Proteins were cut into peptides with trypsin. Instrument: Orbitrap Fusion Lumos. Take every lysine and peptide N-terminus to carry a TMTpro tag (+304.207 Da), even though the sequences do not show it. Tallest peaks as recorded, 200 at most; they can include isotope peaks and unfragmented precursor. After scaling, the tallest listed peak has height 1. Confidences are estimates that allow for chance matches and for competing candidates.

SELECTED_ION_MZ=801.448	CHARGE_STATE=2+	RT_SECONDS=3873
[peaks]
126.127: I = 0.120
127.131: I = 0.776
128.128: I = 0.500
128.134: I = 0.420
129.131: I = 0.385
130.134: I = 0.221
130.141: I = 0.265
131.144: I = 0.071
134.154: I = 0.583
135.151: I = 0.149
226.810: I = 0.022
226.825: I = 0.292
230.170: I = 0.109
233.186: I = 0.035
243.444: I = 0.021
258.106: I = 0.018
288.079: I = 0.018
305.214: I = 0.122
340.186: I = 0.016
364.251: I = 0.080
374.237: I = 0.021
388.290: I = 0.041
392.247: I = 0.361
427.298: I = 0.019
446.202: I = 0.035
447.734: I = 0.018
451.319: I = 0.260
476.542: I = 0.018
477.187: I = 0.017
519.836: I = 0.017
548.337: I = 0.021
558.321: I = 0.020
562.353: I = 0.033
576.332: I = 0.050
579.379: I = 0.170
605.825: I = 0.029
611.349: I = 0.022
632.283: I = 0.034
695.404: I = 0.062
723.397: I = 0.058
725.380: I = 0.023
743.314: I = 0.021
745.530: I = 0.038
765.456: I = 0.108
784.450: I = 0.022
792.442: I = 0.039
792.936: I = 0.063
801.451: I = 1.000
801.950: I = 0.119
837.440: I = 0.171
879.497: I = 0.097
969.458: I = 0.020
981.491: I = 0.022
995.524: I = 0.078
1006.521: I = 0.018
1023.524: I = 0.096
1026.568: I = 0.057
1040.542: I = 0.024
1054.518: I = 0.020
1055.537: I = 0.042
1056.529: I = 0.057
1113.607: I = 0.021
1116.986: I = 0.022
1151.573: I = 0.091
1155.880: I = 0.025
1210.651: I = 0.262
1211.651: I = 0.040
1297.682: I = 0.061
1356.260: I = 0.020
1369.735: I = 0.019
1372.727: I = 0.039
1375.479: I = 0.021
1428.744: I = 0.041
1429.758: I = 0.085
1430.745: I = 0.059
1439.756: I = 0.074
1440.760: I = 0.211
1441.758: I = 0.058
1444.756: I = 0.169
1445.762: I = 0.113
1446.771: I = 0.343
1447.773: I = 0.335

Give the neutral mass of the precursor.
The neutral mass is 1600.881 Da, from (m/z − 1.00728) × 2.

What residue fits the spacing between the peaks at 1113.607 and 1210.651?
The match is proline (P): gap 97.044, residue mass 97.053.

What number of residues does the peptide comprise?
The peptide is 8 residues long.

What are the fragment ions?
801.451 is precursor^2+, 127.131 is reporter ion, 134.154 is reporter ion, 128.128 is reporter ion, 128.134 is reporter ion, 129.131 is reporter ion, 392.247 is b1, 130.141 is reporter ion, 1210.651 is y7, 451.319 is y1, 130.134 is reporter ion, 837.440 is b5, 579.379 is y2, 135.151 is reporter ion, 305.214 is tag ion, 126.127 is reporter ion, 801.950 is precursor^2+ isotope, 765.456 is y3, 879.497 is y4, 1023.524 is b6, 1151.573 is b7, 364.251 is a1, 995.524 is a6, 131.144 is reporter ion, 792.936 is precursor-17^2+, 695.404 is a4, 723.397 is b4, 1026.568 is y5, 576.332 is b3, 1211.651 is y7 isotope, 792.442 is precursor-18^2+, 446.202 is PSFN internal, 632.283 is PSFNW internal, 562.353 is y2-17, 605.825 is y7^2+, 1113.607 is y6, 548.337 is a3, 558.321 is b3-18

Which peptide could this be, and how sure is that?
1. SPSFNWQK: 99%

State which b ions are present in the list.
b1, b3, b4, b5, b6 and b7.

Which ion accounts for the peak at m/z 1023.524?
The m/z 1023.524 peak is b6, meaning the first 6 residues (SPSFNW), charge 1+.

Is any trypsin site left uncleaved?
No missed cleavages.

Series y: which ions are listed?
y1, y2, y3, y4, y5, y6 and y7.